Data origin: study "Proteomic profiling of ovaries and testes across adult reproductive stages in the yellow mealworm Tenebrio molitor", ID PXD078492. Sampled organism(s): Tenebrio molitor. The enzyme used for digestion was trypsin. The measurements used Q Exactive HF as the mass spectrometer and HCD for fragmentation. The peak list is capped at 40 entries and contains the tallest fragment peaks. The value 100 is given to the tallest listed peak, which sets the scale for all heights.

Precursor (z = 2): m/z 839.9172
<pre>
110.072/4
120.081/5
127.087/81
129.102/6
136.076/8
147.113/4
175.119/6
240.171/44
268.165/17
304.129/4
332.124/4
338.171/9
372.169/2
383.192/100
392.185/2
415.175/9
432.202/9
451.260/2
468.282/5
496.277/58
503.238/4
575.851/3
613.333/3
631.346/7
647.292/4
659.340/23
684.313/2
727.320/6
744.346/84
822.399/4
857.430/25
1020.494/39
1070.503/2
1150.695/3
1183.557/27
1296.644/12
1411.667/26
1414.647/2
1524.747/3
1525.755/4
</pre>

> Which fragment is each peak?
[(127.087, "a1"), (136.076, "immonium Y"), (175.119, "y1"), (240.171, "a2"), (268.165, "b2"), (383.192, "b3"), (392.185, "int DLY"), (415.175, "y3-NH3"), (432.202, "y3"), (468.282, "a4"), (496.277, "b4"), (503.238, "y4"), (631.346, "a5"), (647.292, "y6"), (659.340, "b5"), (727.320, "y7-NH3"), (744.346, "y7"), (822.399, "b6"), (857.430, "y8"), (1020.494, "y9"), (1183.557, "y10"), (1296.644, "y11"), (1411.667, "y12"), (1524.747, "y13"), (1525.755, "y13 isotope")]

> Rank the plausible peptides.
1) [Carbamidomethyl]-PIDLYYLPGSAPC[Carbamidomethyl]R, 90%